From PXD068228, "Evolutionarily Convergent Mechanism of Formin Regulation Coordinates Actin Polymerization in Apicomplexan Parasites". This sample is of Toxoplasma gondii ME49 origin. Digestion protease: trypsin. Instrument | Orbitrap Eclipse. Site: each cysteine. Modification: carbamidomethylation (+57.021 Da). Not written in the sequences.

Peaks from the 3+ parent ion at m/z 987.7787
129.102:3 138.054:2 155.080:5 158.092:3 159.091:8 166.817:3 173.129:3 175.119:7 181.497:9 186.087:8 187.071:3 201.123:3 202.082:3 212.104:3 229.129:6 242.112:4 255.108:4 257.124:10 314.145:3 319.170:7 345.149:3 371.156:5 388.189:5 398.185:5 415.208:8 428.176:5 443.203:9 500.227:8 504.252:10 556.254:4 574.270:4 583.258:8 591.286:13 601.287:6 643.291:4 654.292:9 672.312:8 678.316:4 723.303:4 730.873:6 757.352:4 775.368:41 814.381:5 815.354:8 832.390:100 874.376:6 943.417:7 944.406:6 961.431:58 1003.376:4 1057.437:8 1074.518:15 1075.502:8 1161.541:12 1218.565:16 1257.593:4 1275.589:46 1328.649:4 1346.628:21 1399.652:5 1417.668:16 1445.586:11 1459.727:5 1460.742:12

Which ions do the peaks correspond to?
175.119 is y1, 319.170 is y3, 504.252 is y6, 591.286 is y7, 678.316 is y8, 775.368 is y9, 388.189 is y9²⁺, 832.390 is y10, 961.431 is y11, 1074.518 is y12, 1161.541 is y13, 1218.565 is y14, 1275.589 is y15, 1346.628 is y16, 1417.668 is y17, 186.087 is b3, 257.124 is b4, 443.203 is b5, 500.227 is b6, 672.312 is b8, 874.376 is b10, 1445.586 is b17, 757.352 is y9-H2O, 814.381 is y10-H2O, 815.354 is y10-NH3, 943.417 is y11-H2O, 944.406 is y11-NH3, 1257.593 is y15-H2O, 1399.652 is y17-H2O, 583.258 is b7-H2O, 654.292 is b8-H2O, 1057.437 is b13-H2O, 158.092 is a3, 229.129 is a4, 415.208 is a5, 155.080 is int(GP), 173.129 is int(SL-CO), 187.071 is int(GE), 201.123 is int(SL), 202.082 is int(GSG), 242.112 is int(SGP), 371.156 is int(PSGE), 159.091 is imm W

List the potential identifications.
AGGAWGTASDGSGPSGEVAAGGSLEGPSSGGASGR (confidence 0.99)